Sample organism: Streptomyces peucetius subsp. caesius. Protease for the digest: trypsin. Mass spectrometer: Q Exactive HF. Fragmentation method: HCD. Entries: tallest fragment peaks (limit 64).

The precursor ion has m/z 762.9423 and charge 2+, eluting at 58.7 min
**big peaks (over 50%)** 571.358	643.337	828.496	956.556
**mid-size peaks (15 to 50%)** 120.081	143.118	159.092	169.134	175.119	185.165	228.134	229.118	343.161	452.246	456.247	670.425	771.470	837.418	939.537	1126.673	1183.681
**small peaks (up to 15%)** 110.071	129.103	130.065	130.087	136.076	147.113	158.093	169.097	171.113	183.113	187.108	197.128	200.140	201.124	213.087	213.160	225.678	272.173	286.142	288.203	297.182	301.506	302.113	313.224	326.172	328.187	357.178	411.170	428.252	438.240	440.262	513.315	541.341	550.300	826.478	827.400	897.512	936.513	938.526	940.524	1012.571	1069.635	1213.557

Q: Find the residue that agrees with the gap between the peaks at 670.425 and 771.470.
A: Between the peaks lies a gap of 101.045, matching threonine (T), for which the residue mass is 101.048.

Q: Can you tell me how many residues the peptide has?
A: Its length is 15 residues.

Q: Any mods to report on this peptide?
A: No, none to report.

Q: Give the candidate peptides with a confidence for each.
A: LDLGGLQGTVPSVLR
Probability: 0.99

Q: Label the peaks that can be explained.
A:
  143.12 LG-CO internal
  158.09 y1-NH3
  169.10 SV-H2O internal
  169.13 VP-CO internal
  171.11 LG internal
  175.12 y1
  185.17 VL-CO internal
  187.11 SV internal
  197.13 VP internal
  201.12 a2
  213.16 VL internal
  228.13 LGG internal
  229.12 b2
  286.14 DLG internal
  288.20 y2
  343.16 DLGG internal
  428.25 a5
  438.24 b5-H2O
  456.25 b5
  571.36 y5
  670.43 y6
  771.47 y7
  828.50 y8
  936.51 b10-H2O
  939.54 y9-NH3
  956.56 y9
  1069.64 y10
  1126.67 y11
  1183.68 y12

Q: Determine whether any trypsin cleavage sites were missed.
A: No missed cleavages.

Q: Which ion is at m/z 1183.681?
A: At m/z 1183.681: y12, corresponding to the last 12 residues (GGLQGTVPSVLR), charge 1+.